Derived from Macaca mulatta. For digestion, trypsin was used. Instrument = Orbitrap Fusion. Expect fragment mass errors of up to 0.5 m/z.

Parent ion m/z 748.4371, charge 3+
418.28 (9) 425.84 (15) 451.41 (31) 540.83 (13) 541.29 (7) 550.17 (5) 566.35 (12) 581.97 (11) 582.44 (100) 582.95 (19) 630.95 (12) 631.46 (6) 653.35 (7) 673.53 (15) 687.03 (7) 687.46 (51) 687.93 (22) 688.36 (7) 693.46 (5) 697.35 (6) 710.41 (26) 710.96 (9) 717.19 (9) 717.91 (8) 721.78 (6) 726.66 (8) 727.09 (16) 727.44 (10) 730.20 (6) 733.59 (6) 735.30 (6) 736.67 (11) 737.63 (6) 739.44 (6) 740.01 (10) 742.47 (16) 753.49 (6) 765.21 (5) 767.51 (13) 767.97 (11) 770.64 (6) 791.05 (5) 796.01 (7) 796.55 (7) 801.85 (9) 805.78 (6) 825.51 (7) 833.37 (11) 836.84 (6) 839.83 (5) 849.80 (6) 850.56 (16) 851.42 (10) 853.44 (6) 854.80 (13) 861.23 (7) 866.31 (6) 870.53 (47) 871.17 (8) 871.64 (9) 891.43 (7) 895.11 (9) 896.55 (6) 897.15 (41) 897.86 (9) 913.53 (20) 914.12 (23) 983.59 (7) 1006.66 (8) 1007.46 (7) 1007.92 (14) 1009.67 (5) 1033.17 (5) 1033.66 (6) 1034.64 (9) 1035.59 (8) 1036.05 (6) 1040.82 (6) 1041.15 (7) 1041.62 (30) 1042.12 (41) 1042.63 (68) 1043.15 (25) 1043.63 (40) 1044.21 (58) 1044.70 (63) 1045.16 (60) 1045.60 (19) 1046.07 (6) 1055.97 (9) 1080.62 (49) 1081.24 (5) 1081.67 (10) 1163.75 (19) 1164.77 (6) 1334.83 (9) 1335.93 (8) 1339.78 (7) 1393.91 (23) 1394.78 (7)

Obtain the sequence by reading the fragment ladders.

Precursor m/z = 748.4371, charge = 3+, neutral mass = 2242.289 Da.

From a start of water plus a proton (19.018), the y ions read from the C-terminal end:
y1 451.41: +432.39 = K(+304.21)
y2 566.35: +114.94 = D
y3 653.35: +87.00 = S
y4 710.41: +57.06 = G
y5 870.53: +160.12 = C(+57.02)
y6 983.59: +113.06 = L/I
y7 1080.62: +97.03 = P
Final y -> MH+: 1162.68 = residues left unassigned

b ladder, read from the N-terminal end, beginning with a proton (1.007):
b1 418.28: +417.27 = L/I with the terminal +304.21
b2 850.56: +432.28 = K(+304.21)
b4 1034.64: +184.08 = a gap consistent with A + L/I, or P + S
b5 1163.75: +129.11 = E

Result: (tmtpro)-LK(tmtpro)[184.08 Da]EPLC(cam)GSDK(tmtpro), incomplete where a mass is shown. L is written for L/I.

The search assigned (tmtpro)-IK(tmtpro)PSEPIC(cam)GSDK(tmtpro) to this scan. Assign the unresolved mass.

Gap 184.08 -> PS (184.085)
Its calculated mass is 2242.281 Da, and the precursor gives 2242.289.

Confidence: very strong, 99%
Matched peaks:
y1 451.41
y2 566.35
y3 653.35
y4 710.41
y5 870.53
y6 983.59
y7 1080.62
y7++ 540.83
y10++ 697.35
y11++ 913.53
b1 418.28
b2 850.56
b2++ 425.84
b4 1034.64
b5 1163.75
b5++ 582.44
b6++ 630.95
b7++ 687.46
b8++ 767.51
b9++ 796.01
b11++ 897.15
y4-NH3 693.46
y5-NH3 853.44
precursor-H2O+++ 742.47
b2 13C 851.42
b5 13C 1164.77